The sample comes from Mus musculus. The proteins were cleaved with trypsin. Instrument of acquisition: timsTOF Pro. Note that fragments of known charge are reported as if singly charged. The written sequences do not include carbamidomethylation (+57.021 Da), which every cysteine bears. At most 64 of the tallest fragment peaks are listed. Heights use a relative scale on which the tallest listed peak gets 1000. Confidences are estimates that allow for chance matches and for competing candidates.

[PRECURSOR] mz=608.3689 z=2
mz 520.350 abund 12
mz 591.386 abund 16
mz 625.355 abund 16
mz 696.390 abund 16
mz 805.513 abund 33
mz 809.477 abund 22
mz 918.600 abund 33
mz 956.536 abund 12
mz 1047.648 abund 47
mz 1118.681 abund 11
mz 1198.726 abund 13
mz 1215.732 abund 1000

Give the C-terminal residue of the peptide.
Lysine, symbol K.

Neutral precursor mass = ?
1214.723 Da; that is (m/z − 1.00728) times 2.

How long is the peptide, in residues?
Residue count: 10.

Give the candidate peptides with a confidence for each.
PAELK[hydroxyisobutyryl]AIFLK
Estimated probability: 90%

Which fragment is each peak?
y4 at 520.350, y5 at 591.386, b5 at 625.355, b6 at 696.390, y6 at 805.513, b7 at 809.477, y7 at 918.600, b8 at 956.536, y8 at 1047.648, y9 at 1118.681, precursor at 1215.732